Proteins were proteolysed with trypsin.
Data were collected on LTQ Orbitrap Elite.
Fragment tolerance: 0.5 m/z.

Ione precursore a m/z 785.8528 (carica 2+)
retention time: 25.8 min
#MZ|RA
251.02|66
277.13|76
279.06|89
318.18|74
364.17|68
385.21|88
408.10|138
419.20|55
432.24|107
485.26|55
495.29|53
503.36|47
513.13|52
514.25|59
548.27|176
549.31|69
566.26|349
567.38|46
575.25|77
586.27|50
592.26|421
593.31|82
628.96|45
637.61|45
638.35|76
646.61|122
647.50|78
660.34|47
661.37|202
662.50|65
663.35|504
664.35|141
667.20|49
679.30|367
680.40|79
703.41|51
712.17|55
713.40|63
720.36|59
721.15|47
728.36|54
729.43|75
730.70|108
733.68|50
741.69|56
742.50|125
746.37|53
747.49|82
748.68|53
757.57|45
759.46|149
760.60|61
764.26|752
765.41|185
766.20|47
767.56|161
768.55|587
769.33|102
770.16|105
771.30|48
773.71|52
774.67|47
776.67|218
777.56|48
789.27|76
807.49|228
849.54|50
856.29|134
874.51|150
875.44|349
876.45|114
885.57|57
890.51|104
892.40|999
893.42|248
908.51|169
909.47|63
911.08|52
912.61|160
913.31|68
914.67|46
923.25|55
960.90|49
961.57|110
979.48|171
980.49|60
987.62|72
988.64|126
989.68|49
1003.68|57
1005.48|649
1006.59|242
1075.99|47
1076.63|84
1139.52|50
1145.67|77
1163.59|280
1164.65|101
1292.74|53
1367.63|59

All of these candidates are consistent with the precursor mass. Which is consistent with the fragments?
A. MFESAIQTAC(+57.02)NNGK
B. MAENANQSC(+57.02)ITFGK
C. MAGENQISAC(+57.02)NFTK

Answer: A
Counting the matched b and y ions gives 23 for A, 4 for B and 3 for C.

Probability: 0.99
Peak annotations: 279.06 (b2) | 318.18 (y3) | 408.10 (b3) | 432.24 (y4) | 495.29 (b4) | 503.36 (y9(2+)) | 548.27 (b5-H2O) | 549.31 (b5-H2O iso1) | 566.26 (b5) | 567.38 (b5 iso1) | 575.25 (y5-NH3) | 592.26 (y5) | 593.31 (y5 iso1) | 661.37 (b6-H2O) | 662.50 (b6-H2O iso1) | 663.35 (y6) | 664.35 (y6 iso1) | 679.30 (b6) | 680.40 (b6 iso1) | 720.36 (y13(2+)) | 746.37 (y7-H2O) | 764.26 (y7) | 765.41 (y7 iso1) | 776.67 (prec-H2O(2+)) | 807.49 (b7) | 890.51 (b8-H2O) | 892.40 (y8) | 893.42 (y8 iso1) | 908.51 (b8) | 909.47 (b8 iso1) | 979.48 (b9) | 980.49 (b9 iso1) | 1005.48 (y9) | 1006.59 (y9 iso1) | 1076.63 (y10) | 1139.52 (b10) | 1163.59 (y11) | 1164.65 (y11 iso1) | 1292.74 (y12) | 1367.63 (b12)